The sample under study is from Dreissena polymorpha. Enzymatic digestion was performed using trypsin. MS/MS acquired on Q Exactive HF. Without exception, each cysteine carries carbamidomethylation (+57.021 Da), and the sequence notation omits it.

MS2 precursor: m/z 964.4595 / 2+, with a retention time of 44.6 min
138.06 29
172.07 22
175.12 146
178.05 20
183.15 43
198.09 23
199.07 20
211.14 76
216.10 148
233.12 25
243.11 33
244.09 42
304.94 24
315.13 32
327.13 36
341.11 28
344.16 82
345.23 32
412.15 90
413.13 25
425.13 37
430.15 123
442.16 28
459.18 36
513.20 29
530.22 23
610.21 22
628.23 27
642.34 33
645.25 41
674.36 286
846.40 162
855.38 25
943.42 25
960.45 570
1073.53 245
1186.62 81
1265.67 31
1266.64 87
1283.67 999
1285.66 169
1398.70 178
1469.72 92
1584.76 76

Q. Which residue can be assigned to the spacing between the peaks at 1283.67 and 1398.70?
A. Gap of 115.03 observed, consistent with residue mass 115.03 for aspartate (D).

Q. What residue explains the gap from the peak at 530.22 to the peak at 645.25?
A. The gap equals 115.03 and corresponds to aspartate (D), which has a residue mass of 115.03.

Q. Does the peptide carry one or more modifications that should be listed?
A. No modification to report.

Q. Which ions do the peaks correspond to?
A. 175.12 y1 +R, 345.23 y3 +AV, 674.36 y6 +SQN, 846.40 y8 +GD, 960.45 y9 +N, 1073.53 y10 +I, 1186.62 y11 +L, 1283.67 y12 +P, 642.34 y12++, 1398.70 y13 +D, 1469.72 y14 +A, 1584.76 y15 +D, 216.10 b2 +TN, 344.16 b3 +Q, 459.18 b4 +D, 530.22 b5 +A, 645.25 b6 +D, 855.38 b8 +PL, 943.42 y9-NH3, 1265.67 y12-H2O, 1266.64 y12-NH3, 198.09 b2-H2O, 199.07 b2-NH3, 327.13 b3-NH3, 442.16 b4-NH3, 513.20 b5-NH3, 628.23 b6-NH3, 172.07 int(NG), 183.15 int(PL-CO), 211.14 int(PL), 243.11 int(NQ), 244.09 int(QD), 315.13 int(QDA), 430.15 int(QDAD)

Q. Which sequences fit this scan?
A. TNQDADPLINGDSQNAVR (confidence 99%)

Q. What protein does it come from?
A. Uncharacterized protein (DPMN_055764, A0A9D4CT93), residues 34 to 51.

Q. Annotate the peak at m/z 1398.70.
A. The peak at m/z 1398.70 belongs to y13, i.e. the last 13 residues (DPLINGDSQNAVR), charge 1+.

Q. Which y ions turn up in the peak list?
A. y1, y3, y6, y8, y9, y10, y11, y12, y13, y14 and y15.